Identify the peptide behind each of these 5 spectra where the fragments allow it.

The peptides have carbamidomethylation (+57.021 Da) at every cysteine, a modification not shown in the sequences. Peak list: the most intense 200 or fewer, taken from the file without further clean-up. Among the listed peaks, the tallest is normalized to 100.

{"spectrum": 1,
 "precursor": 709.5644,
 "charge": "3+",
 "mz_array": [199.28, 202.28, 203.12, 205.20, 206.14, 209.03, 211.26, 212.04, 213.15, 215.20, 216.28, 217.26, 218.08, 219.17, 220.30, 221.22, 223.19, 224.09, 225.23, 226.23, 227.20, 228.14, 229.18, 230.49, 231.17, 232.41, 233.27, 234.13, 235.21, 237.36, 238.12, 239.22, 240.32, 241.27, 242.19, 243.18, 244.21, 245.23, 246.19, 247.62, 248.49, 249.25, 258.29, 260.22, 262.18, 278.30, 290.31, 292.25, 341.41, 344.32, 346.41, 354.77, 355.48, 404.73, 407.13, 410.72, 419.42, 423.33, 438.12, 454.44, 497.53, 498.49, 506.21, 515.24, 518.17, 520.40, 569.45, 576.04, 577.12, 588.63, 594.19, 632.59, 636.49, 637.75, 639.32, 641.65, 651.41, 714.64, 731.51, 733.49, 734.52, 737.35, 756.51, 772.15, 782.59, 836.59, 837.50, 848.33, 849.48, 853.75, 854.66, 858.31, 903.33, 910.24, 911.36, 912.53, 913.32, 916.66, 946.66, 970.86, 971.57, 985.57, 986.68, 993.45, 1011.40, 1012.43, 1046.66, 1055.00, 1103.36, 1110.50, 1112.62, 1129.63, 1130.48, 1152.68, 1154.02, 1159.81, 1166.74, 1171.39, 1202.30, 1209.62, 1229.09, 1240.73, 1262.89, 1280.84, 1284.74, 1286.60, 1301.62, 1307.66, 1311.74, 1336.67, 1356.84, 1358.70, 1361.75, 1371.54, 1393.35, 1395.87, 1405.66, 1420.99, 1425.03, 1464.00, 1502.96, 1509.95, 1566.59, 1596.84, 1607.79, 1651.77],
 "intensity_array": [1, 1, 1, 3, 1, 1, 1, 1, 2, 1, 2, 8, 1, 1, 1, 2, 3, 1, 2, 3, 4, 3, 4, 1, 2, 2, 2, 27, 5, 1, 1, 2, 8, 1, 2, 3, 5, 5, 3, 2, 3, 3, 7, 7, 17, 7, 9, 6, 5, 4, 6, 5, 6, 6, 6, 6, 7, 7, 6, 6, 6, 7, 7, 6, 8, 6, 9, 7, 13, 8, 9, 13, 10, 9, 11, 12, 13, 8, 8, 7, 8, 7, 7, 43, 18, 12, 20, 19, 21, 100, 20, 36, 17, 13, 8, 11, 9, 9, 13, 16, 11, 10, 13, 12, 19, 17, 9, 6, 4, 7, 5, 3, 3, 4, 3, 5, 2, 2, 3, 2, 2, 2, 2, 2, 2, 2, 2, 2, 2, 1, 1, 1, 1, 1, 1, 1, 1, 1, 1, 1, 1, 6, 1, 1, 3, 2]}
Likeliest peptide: unknown

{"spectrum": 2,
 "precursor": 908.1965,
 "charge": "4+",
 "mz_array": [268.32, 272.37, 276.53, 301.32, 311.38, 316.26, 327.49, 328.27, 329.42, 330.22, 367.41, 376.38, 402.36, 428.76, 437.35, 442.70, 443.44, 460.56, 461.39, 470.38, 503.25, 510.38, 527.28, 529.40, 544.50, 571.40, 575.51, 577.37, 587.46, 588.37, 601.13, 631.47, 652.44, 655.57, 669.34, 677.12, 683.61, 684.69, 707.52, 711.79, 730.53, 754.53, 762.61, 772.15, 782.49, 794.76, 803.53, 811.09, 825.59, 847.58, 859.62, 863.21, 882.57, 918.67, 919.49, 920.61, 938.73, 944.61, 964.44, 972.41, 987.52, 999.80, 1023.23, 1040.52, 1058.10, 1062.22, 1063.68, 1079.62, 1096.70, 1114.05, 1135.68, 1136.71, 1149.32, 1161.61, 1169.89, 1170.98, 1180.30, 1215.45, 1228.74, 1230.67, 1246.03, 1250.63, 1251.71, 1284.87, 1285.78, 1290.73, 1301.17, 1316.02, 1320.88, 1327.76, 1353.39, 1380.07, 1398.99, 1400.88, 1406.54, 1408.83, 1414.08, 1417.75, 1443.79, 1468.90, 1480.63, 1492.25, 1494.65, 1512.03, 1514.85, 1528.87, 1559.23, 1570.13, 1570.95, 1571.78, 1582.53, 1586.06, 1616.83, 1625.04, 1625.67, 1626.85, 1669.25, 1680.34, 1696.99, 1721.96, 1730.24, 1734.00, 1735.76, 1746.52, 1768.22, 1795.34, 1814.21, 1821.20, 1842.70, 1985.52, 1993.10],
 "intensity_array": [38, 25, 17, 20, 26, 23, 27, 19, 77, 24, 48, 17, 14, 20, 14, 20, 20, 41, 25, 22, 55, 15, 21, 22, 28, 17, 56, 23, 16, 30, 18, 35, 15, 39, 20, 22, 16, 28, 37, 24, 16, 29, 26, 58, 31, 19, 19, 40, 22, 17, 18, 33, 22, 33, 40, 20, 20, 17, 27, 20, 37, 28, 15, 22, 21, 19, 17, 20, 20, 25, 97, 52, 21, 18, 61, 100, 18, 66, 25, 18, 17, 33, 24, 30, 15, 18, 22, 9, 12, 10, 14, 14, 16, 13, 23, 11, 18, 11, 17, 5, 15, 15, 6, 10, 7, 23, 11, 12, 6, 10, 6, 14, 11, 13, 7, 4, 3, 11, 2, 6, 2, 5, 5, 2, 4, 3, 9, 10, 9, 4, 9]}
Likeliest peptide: none found

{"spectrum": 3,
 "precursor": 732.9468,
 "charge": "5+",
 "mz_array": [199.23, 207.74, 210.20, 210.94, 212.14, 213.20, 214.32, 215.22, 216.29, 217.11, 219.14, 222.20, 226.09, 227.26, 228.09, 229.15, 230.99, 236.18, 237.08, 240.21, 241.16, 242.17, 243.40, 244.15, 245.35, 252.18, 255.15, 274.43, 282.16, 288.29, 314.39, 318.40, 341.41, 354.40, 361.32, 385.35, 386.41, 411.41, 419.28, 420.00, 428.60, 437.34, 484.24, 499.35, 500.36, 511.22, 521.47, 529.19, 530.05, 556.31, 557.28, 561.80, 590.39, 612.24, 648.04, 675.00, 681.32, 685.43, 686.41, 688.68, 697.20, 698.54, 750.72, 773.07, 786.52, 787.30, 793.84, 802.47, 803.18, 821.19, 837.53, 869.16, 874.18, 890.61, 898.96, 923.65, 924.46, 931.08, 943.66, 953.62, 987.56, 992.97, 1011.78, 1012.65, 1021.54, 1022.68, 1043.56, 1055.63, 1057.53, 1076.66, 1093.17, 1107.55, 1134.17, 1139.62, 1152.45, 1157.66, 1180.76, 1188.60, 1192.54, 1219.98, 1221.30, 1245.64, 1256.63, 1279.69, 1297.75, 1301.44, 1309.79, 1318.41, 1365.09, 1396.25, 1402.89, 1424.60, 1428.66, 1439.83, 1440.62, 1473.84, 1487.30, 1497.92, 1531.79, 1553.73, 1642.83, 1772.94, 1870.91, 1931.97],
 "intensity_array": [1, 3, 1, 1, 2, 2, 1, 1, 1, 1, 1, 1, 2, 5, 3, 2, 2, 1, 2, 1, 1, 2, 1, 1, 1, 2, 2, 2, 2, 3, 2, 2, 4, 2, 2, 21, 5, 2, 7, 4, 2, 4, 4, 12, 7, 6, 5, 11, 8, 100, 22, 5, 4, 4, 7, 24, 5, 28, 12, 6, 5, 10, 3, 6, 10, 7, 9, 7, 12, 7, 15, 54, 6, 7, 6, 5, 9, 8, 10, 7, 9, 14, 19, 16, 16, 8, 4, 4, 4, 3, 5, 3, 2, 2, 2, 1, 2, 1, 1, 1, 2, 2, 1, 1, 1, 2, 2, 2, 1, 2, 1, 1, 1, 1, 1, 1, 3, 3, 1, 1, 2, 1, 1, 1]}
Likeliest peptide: ILIEDHSKDESCVKDHDPPSEATPSSTEGNPLR - 0.90
Species: Gallus gallus
Fragment assignments: y5 556.31, b23^3 or y17-H2O^2 869.16, y6 685.43, b17^3 675.00, y5 M+1 557.28, y3 385.35, b17^2 1011.78, b27^3 992.97, y6 M+1 686.41, y4 499.35, y10^2 529.19, y7 786.52, b25-H2O^3 or b25-NH3^3 924.46, y3 M+1 386.41, b2 227.26, y10 1057.53, y8^2 437.34, y2 288.29, b6^2 361.32

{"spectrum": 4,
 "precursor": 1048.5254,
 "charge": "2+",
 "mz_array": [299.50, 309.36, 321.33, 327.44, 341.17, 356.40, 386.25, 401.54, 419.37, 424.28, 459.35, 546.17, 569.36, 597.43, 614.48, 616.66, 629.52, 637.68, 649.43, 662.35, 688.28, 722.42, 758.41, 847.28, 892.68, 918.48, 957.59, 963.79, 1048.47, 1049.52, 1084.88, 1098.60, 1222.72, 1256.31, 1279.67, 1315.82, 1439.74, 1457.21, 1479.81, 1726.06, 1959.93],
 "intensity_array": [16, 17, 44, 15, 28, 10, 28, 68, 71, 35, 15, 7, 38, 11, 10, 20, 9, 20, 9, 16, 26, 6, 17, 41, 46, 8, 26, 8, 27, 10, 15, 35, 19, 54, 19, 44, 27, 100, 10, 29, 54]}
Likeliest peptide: no confident match

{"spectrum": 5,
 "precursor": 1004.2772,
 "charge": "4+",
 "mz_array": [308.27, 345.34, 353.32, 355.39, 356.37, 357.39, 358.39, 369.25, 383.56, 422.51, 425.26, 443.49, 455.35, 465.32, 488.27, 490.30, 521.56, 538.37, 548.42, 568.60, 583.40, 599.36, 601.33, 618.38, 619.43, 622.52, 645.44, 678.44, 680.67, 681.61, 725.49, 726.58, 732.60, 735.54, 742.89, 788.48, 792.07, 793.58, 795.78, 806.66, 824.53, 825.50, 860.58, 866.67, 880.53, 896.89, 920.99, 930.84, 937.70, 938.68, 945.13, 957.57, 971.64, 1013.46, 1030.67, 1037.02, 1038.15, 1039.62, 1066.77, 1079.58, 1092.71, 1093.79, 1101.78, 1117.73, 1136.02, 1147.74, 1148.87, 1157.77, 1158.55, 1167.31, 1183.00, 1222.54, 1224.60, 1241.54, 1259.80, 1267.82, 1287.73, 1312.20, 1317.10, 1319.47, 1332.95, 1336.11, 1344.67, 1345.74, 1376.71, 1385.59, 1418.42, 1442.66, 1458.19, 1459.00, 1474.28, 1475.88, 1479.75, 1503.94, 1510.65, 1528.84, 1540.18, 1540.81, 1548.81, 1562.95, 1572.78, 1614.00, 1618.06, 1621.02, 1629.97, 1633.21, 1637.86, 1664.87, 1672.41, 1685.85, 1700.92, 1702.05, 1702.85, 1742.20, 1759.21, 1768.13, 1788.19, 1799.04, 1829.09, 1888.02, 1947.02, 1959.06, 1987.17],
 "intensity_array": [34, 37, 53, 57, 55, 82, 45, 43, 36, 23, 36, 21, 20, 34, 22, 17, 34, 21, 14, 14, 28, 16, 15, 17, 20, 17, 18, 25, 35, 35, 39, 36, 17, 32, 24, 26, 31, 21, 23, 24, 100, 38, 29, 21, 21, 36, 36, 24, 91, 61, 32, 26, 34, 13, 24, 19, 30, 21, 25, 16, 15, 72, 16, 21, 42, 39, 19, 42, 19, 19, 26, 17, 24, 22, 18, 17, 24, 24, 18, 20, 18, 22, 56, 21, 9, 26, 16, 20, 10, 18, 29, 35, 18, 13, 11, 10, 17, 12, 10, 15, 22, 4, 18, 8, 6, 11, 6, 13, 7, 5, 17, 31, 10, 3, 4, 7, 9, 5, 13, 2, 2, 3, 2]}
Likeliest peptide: GSPLKELVIENFDEEQIWQQLELQNNAVLDVFKK - 0.99
Species: Gallus gallus
Fragment assignments: b8 824.53, b9 937.70, y18^2 1093.79, b9 M+1 938.68, b4 355.39, y22^2 1344.67, y19^2 1157.77, b7 725.49, y10 1147.74, b8 M+1 825.50, y22^3 896.89, b5-H2O 465.32, b17^2 971.64, y4 521.56, y28^2 1702.05, b10 1066.77, a5 455.35, y5-NH3 619.43, y10 M+1 1148.87, y17^2 1037.02, y20^2 1222.54, b15 1700.92, b16 1829.09, b31-H2O^2 1788.19, y14-NH3 1614.00, y15 1759.21

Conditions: This one is from Gallus gallus. SILAC labelling (Arg10, Lys8), chromosome scaffold isolation; LC-MS/MS on LTQ Orbitrap Velos with CID and ion trap MS2. Proteins were proteolysed with trypsin. Mass spectrometer: LTQ Orbitrap Velos. Fragment tolerance: 0.5 m/z.